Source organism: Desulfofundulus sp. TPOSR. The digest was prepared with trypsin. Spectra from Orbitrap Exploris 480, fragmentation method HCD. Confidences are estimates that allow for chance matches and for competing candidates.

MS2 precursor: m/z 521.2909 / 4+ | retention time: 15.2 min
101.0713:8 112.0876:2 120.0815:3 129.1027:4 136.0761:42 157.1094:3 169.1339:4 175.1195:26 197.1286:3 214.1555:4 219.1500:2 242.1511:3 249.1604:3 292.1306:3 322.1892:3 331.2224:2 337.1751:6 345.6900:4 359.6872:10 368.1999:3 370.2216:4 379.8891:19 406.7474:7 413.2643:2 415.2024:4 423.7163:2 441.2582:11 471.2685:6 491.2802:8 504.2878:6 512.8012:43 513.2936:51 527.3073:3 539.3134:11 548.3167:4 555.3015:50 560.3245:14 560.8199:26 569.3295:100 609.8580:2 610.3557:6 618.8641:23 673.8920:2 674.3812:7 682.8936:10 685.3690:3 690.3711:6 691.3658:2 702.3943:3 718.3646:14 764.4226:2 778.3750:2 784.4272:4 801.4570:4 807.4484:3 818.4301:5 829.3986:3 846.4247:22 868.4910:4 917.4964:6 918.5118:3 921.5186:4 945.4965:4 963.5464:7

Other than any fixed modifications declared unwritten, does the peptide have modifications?
No, nothing to report.

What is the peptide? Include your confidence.
RVGGANYQVPVEVRPERR
Estimated confidence: 99%
Alternatives: none found

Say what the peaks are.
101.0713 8 Imm-Q
112.0876 2 Imm-R-NH3
120.0815 3 unassigned
129.1027 4 unassigned
136.0761 42 Imm-Y
157.1094 3 y1-H2O+
169.1339 4 internal-VP-CO
175.1195 26 y1+
197.1286 3 internal-VP
214.1555 4 unassigned
219.1500 2 unassigned
242.1511 3 unassigned
249.1604 3 unassigned
292.1306 3 internal-YQ
322.1892 3 unassigned
331.2224 2 y2+
337.1751 6 unassigned
345.6900 4 unassigned
359.6872 10 b7++
368.1999 3 unassigned
370.2216 4 b4+
379.8891 19 y9+++
406.7474 7 y6++
413.2643 2 a5+
415.2024 4 b8-NH3++
423.7163 2 b8++
441.2582 11 b5+
471.2685 6 y7++
491.2802 8 unassigned
504.2878 6 unassigned
512.8012 43 unassigned
513.2936 51 unassigned
527.3073 3 a6+
539.3134 11 unassigned
548.3167 4 unassigned
555.3015 50 b6+
560.3245 14 y9-H2O++
560.8199 26 y9-NH3++
569.3295 100 y9++
609.8580 2 y10-H2O++
610.3557 6 y10-NH3++
618.8641 23 y10++
673.8920 2 y11-H2O++
674.3812 7 y11-NH3++
682.8936 10 y11++
685.3690 3 b13++
690.3711 6 a7+
691.3658 2 unassigned
702.3943 3 unassigned
718.3646 14 b7+
764.4226 2 y12++
778.3750 2 unassigned
784.4272 4 unassigned
801.4570 4 unassigned
807.4484 3 unassigned
818.4301 5 a8+
829.3986 3 b8-NH3+
846.4247 22 b8+
868.4910 4 unassigned
917.4964 6 a9+
918.5118 3 unassigned
921.5186 4 unassigned
945.4965 4 b9+
963.5464 7 unassigned

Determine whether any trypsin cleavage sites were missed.
Count: 2. Location: after R1 and R17.